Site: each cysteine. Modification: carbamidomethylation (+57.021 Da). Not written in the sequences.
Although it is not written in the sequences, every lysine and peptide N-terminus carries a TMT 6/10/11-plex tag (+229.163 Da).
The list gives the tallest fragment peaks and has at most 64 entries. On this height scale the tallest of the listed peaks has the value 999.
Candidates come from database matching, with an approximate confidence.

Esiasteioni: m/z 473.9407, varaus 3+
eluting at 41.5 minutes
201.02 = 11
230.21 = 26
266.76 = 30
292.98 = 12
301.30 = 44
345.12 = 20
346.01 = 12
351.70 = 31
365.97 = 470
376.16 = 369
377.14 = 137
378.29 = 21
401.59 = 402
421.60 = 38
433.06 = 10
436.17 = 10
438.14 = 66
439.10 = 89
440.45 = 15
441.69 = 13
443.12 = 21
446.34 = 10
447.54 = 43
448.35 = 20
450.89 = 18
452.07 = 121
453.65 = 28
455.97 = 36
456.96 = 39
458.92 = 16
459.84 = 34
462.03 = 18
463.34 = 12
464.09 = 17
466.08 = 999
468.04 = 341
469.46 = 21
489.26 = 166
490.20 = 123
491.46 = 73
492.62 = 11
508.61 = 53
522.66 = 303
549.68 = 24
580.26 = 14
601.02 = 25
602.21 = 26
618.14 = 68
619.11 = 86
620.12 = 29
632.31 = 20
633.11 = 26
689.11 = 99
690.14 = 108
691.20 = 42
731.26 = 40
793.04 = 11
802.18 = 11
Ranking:
- NTEDEILK	tentative
- SEDQIELK	doubtful
- AHYEAEIK selected as M+1	doubtful
More than one peptide fits the precursor and some of the fragments.
Peak identities (first sequence): 376.16 -> y(1), 489.26 -> y(2), 602.21 -> y(3), 731.26 -> y(4), 365.97 -> y(4)²⁺, 689.11 -> b(4), 466.08 -> b(6)²⁺, 522.66 -> b(7)²⁺, 468.04 -> prec-H2O³⁺

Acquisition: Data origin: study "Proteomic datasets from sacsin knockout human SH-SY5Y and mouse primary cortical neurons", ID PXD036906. The sample was taken from Mus musculus. Proteolysis was carried out with trypsin. Acquired with CID fragmentation. The fragment scans are low resolution (about ±0.5 m/z).